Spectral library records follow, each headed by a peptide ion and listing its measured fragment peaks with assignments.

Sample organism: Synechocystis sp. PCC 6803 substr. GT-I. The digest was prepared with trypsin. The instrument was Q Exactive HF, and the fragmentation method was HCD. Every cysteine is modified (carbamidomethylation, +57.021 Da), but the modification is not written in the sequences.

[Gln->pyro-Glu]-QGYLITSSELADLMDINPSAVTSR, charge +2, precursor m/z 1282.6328
215.139, 3 int(IT)
262.151, 8 y2
332.125, 4 b3
363.199, 29 y3
417.214, 21 a4
445.208, 48 b4
462.267, 18 y4
482.225, 2
500.236, 4
518.245, 7
530.297, 16 a5
533.305, 6 y5
558.292, 58 b5
571.273, 2
589.283, 8
603.262, 3
620.339, 3 y6
631.330, 2
641.330, 18 b6-H2O
659.341, 40 b6
686.300, 2
700.368, 2 y7-NH3
702.365, 2
704.310, 12
710.349, 4
716.347, 3
717.389, 69 y7
728.361, 24 b7-H2O
746.371, 8 b7
797.382, 4
799.380, 4
813.420, 2 y8-H2O
814.402, 3 y8-NH3
815.389, 6 b8-H2O
817.396, 9
831.432, 100 y8
926.424, 2
930.477, 3
944.432, 14 b9-H2O
944.518, 21 y9
945.417, 4 b9-NH3
962.444, 7 b9
1057.517, 2 b10-H2O
1059.543, 52 y10
1063.459, 3
1075.532, 11 b10
1146.568, 7 b11
1190.584, 41 y11
1265.627, 2
1269.279, 2
1274.626, 2
1279.124, 2
1279.794, 4
1280.950, 2
1303.667, 23 y12
1374.679, 3 b13
1401.677, 3 y13-NH3
1418.694, 40 y13
1489.733, 30 y14
1602.819, 17 y15
1731.860, 7 y16
1818.894, 11 y17
1905.926, 12 y18
2006.976, 18 y19
Confidence: very high

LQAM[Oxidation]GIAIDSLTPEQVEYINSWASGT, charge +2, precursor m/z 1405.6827
242.150, 19 b2
246.108, 21 y3-H2O
274.118, 15 int(SW)
313.187, 22 b3
317.145, 20 y4-H2O
345.156, 27 int(SWA)
355.161, 42 int(PEQ)
361.190, 16
388.162, 36 int(NSW)
389.186, 30 int(AM[Oxidation]GI)
454.230, 36 int(PEQV)
459.199, 32 int(NSWA)
460.223, 41 b4
500.218, 27 b5-NH3
503.224, 15 y5-H2O
517.244, 30 b5
521.236, 25 y5
566.330, 22 b6-CH4SO
571.253, 23
573.307, 21
583.271, 61 int(PEQVE)
588.280, 20
602.333, 31 a6
613.304, 14 b6-NH3
630.328, 71 b6
684.324, 27
701.366, 70 b7
704.297, 27 y7-H2O
722.311, 20 y7
746.336, 74 int(PEQVEY)
750.450, 17 b8-CH4SO
786.458, 15 a8
814.450, 66 b8
847.381, 19
859.420, 62
929.479, 37 b9
960.470, 30
973.463, 33
989.498, 15
998.489, 26 b10-H2O
999.472, 19
1016.507, 29 b10
1042.487, 17
1043.477, 14
1060.494, 37
1074.512, 14
1099.544, 19
1111.583, 23 b11-H2O
1117.557, 17
1129.592, 39 b11
1162.533, 16
1212.634, 57 b12-H2O
1230.643, 100 b12
1275.615, 16
1299.604, 15
1300.591, 15
1317.613, 19
1396.365, 51
1562.709, 21 y14-H2O
1563.709, 25 y14-NH3
1580.723, 82 y14
1681.766, 15 y15
1812.891, 16 b17
1961.913, 62
Confidence: very high